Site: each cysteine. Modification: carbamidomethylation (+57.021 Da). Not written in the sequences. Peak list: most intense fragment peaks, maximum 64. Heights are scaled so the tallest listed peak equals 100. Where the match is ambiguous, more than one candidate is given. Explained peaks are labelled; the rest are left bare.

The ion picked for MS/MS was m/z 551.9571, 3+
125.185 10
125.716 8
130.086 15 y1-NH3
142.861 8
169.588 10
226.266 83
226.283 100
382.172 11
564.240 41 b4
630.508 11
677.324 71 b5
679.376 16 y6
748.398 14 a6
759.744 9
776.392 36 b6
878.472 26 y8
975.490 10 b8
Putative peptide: RYDELVAQQAAYVK [strong, 90%]
Mods: none | Elemental formula: C74H116N20O23 | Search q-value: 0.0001 | From protein: ABC transporter domain-containing protein (CHLRE_07g335400v5, A8JCJ9) | Taxon: Chlamydomonas reinhardtii | Observed mass: 1652.849 Da

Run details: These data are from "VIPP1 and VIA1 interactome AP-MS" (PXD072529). The study covers Synechocystis sp. PCC 6803 and Chlamydomonas reinhardtii. The sample: extract: co-immunoprecipitation eluate, in-gel trypsin digest. Protease: trypsin. Fragmentation = HCD.